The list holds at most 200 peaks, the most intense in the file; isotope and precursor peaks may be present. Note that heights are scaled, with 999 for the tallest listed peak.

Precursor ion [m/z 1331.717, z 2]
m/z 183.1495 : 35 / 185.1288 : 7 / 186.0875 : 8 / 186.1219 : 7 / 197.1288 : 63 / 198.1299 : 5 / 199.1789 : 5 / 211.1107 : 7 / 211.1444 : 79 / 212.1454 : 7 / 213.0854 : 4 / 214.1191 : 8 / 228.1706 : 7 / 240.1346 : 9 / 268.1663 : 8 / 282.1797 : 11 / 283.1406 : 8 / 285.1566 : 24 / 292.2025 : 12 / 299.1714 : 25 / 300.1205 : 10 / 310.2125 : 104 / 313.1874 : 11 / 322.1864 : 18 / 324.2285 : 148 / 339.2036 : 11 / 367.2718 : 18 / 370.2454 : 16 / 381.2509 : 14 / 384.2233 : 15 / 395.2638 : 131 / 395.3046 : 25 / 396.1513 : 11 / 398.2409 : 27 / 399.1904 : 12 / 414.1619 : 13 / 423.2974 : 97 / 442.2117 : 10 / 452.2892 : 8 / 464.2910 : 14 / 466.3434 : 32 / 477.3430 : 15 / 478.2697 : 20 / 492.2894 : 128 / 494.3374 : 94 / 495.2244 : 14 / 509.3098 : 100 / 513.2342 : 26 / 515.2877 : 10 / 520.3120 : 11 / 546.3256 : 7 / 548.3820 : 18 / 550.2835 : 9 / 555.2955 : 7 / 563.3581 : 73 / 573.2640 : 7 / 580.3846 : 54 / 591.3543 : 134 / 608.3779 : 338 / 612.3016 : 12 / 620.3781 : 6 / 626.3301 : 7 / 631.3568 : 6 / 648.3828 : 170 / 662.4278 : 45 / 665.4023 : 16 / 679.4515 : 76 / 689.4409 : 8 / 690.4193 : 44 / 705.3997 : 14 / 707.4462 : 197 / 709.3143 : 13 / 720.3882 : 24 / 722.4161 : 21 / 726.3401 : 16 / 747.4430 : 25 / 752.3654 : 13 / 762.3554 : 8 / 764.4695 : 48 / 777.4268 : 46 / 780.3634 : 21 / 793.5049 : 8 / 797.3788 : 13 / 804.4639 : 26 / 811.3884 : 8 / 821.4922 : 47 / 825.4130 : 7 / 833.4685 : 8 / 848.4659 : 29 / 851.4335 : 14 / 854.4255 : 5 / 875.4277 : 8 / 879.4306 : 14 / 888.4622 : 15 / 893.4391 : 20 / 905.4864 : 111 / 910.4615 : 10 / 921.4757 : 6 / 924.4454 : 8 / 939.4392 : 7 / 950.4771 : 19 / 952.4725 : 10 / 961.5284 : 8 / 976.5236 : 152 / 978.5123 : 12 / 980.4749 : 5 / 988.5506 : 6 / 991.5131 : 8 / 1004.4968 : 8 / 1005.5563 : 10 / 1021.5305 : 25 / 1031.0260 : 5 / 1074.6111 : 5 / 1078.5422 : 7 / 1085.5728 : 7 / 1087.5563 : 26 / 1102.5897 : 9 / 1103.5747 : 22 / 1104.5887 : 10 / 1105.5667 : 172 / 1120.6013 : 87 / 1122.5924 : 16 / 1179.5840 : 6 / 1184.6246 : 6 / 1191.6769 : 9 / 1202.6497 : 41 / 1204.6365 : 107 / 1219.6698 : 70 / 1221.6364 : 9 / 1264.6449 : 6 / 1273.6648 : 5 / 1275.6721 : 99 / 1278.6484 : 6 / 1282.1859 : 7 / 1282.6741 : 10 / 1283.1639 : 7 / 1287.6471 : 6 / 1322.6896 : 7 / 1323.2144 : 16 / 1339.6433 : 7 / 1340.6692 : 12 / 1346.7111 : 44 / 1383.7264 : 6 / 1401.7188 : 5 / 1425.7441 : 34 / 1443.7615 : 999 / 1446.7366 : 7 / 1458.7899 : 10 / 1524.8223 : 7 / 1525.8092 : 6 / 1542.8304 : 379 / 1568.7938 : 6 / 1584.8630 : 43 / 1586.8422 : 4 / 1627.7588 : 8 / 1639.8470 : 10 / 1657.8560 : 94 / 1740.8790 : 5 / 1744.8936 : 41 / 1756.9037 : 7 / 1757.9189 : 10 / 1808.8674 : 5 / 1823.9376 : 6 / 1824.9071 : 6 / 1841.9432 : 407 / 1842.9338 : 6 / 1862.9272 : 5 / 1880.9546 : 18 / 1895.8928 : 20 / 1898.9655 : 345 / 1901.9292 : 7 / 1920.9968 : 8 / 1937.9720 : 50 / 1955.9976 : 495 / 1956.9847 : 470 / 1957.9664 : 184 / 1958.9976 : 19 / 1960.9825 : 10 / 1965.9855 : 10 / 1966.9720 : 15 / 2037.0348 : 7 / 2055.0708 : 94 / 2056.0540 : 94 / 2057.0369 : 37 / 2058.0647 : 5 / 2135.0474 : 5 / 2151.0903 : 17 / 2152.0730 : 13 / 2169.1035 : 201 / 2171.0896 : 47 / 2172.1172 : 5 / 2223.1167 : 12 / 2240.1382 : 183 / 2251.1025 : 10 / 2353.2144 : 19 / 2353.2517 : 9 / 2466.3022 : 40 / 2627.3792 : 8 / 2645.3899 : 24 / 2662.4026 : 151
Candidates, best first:
1. VPLLANVGGPSDVPAAVEAGAEGVGLFR | very high
Modifications: none
Intensity explained: 79%
Cleavages seen: 24 of 27
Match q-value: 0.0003
Taxon: Streptomyces rimosus
Neutral mass: 2661.419 Da
Order taken from the database: G23-V24, G25-L26, F27-R28
Peak identities: 322.1864 -> y2; 492.2894 -> y4; 648.3828 -> y6; 777.4268 -> y7; 848.4659 -> y8; 905.4864 -> y9; 976.5236 -> y10; 1105.5667 -> y11; 1204.6365 -> y12; 1275.6721 -> y13; 1346.7111 -> y14; 1443.7615 -> y15; 1542.8304 -> y16; 1657.8560 -> y17; 1744.8936 -> y18; 1841.9432 -> y19; 921.4757 -> y19^2+; 1898.9655 -> y20; 1955.9976 -> y21; 2055.0708 -> y22; 2169.1035 -> y23; 2240.1382 -> y24; 2353.2144 -> y25; 2466.3022 -> y26; 1282.1859 -> y27^2+; 197.1288 -> b2; 310.2125 -> b3; 423.2974 -> b4; 494.3374 -> b5; 608.3779 -> b6; 707.4462 -> b7; 764.4695 -> b8; 821.4922 -> b9; 1120.6013 -> b12; 1219.6698 -> b13; 1458.7899 -> b16; 631.3568 -> y6-NH3; 888.4622 -> y9-NH3; 1087.5563 -> y11-H2O; 1425.7441 -> y15-H2O; 1524.8223 -> y16-H2O; 1639.8470 -> y17-H2O; 1823.9376 -> y19-H2O; 1824.9071 -> y19-NH3; 1880.9546 -> y20-H2O; 1937.9720 -> y21-H2O; 2037.0348 -> y22-H2O; 2151.0903 -> y23-H2O; 2223.1167 -> y24-NH3; 1273.6648 -> y27-NH3^2+; 292.2025 -> b3-H2O; 689.4409 -> b7-H2O; 690.4193 -> b7-NH3; 747.4430 -> b8-NH3; 804.4639 -> b9-NH3; 988.5506 -> b11-NH3; 1102.5897 -> b12-H2O; 1103.5747 -> b12-NH3; 1202.6497 -> b13-NH3; 395.3046 -> a4; 466.3434 -> a5; 580.3846 -> a6; 679.4515 -> a7; 1191.6769 -> a13; 1323.2144 -> precursor-NH3^2+; 183.1495 -> internal-PL-CO; 185.1288 -> internal-LA; 186.0875 -> internal-AN; 211.1444 -> internal-PL; 214.1191 -> internal-NV; 240.1346 -> internal-PAA; 268.1663 -> internal-VPA; 285.1566 -> internal-ANV; 299.1714 -> internal-LAN; 300.1205 -> internal-PSD; 324.2285 -> internal-PLL; 339.2036 -> internal-VPAA; 395.2638 -> internal-PLLA; 398.2409 -> internal-LANV; 399.1904 -> internal-PSDV; 509.3098 -> internal-PLLAN; 198.1299 -> b2 isotope; 212.1454 -> internal-PL isotope; 1842.9338 -> y19 isotope; 1956.9847 -> y21 isotope

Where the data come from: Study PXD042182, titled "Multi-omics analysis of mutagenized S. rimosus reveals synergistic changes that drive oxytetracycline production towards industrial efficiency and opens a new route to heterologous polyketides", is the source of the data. The biological material was derived from Streptomyces rimosus subsp. rimosus. Sample details: material: cells. The sample was digested using trypsin. Acquisition was done on Q Exactive HF. The peak lists were processed by MaxQuant, which moves fragments of known charge to their 1+ m/z.